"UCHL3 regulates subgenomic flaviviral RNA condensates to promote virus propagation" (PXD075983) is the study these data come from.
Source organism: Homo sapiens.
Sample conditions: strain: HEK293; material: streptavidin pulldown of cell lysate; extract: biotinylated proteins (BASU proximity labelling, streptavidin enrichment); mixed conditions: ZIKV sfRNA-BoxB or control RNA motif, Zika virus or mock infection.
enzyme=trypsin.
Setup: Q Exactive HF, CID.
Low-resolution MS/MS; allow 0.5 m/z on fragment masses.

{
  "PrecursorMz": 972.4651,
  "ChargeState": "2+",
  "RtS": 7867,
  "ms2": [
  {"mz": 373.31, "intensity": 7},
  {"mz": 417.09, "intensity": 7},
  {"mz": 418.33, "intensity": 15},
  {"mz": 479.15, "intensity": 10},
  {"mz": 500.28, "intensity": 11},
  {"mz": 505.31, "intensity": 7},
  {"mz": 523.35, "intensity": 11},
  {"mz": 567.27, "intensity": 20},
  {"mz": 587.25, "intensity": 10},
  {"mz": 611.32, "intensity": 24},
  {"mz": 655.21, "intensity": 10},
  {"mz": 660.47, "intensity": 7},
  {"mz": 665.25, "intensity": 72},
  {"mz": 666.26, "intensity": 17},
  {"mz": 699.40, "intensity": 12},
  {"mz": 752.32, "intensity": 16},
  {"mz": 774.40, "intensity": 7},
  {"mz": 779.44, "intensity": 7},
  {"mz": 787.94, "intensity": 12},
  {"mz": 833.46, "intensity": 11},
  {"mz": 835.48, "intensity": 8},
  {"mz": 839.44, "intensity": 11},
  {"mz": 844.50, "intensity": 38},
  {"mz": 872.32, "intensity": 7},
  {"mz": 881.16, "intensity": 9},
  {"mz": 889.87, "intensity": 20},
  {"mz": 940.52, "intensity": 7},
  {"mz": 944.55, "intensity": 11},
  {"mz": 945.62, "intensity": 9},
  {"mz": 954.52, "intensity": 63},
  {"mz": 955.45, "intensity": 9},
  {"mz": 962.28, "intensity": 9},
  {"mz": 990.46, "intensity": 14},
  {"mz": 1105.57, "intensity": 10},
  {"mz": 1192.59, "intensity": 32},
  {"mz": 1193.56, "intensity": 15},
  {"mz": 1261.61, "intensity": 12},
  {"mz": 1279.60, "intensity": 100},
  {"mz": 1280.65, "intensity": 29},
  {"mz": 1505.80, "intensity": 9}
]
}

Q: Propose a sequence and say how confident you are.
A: [+304.2071]-ILENSEDSSPEC[+57.0215]LF (0.99)

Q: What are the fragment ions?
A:
418.33	b1
660.47	b3
665.25	y5
666.26	y5 13C
752.32	y6
774.40	b4
833.46	a5
839.44	y7
844.50	b5-NH3
954.52	y8
955.45	y8 13C
990.46	b6
1105.57	b7
1192.59	b8
1193.56	b8 13C
1261.61	b9-H2O
1279.60	b9
1280.65	b9 13C
1505.80	b11

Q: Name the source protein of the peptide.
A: Lymphoid-specific helicase (HELLS, Q9NRZ9), residues 825 to 838.